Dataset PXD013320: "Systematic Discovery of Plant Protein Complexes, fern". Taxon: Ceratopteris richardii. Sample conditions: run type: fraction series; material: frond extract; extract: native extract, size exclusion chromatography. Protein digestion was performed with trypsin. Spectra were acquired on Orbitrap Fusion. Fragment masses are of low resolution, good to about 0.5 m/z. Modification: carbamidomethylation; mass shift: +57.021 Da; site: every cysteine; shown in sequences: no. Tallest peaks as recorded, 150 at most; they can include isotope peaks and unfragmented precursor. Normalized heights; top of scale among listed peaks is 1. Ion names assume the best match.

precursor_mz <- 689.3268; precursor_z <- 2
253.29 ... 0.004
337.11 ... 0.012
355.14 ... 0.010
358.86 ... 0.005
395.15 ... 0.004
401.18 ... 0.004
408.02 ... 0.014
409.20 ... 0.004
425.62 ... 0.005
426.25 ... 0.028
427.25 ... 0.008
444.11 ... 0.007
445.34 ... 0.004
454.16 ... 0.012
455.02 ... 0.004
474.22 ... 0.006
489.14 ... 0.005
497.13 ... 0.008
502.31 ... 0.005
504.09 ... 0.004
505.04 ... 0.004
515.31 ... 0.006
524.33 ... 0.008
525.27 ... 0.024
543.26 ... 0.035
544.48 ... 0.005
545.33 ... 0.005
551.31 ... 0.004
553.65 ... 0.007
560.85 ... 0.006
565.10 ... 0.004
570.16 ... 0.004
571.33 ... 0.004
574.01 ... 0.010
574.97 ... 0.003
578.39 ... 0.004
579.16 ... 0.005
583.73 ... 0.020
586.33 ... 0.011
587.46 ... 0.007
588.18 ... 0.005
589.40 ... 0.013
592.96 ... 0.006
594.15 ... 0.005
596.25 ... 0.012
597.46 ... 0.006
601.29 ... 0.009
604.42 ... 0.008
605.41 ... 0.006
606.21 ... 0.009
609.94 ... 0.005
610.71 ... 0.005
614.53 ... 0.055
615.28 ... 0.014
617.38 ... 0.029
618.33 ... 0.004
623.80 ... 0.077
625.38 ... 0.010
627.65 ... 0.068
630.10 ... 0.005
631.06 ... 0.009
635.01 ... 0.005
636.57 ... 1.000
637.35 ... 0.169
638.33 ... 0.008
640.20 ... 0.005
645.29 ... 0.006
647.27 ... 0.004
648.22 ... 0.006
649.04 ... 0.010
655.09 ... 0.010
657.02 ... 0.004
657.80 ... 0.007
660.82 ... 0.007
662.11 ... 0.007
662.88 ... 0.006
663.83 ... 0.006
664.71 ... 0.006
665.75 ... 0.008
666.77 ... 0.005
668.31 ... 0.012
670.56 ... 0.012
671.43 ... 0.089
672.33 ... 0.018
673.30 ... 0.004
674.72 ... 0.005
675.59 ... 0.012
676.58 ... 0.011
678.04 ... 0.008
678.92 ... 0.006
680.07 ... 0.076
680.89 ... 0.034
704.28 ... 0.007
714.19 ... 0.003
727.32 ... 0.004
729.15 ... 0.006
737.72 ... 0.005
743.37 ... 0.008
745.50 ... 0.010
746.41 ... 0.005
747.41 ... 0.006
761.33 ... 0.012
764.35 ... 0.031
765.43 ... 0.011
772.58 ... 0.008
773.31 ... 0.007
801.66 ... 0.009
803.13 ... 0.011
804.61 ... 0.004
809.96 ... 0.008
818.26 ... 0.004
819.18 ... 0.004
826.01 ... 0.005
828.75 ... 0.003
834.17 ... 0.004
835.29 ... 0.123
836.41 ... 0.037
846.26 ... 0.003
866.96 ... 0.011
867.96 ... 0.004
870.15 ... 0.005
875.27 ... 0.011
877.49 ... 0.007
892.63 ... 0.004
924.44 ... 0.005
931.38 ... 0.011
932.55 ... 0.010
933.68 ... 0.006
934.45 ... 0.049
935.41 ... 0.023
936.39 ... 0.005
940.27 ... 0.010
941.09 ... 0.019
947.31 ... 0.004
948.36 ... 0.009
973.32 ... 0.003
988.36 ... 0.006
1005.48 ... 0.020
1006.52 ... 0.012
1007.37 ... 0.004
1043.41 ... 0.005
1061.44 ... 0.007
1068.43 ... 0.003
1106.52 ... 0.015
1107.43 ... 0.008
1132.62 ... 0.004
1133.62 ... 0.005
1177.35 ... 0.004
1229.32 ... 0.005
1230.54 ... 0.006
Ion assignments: 835.29 -> y7, 623.80 -> b12++, 934.45 -> y8, 836.41 -> y7 M+1, 543.26 -> b6, 764.35 -> y6, 617.38 -> y5, 426.25 -> b5-H2O, 525.27 -> b6-H2O, 935.41 -> y8 M+1, 765.43 -> y6 M+1, 427.25 -> b5-H2O M+1, 618.33 -> y5 M+1
Match: EAATAVAM(ox)YHNAL [confident, 99%]
Modifications: oxidation on M8
Chemical formula: C59H92N16O20S
Calculated monoisotopic mass: 1376.6395 Da
Mass error: -0.3 ppm
Explained intensity: 17%
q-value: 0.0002
Source protein: 3,4-dihydroxy-2-butanone kinase (KP509_04G100300, A0A8T2UVN3)
Residues: 578-590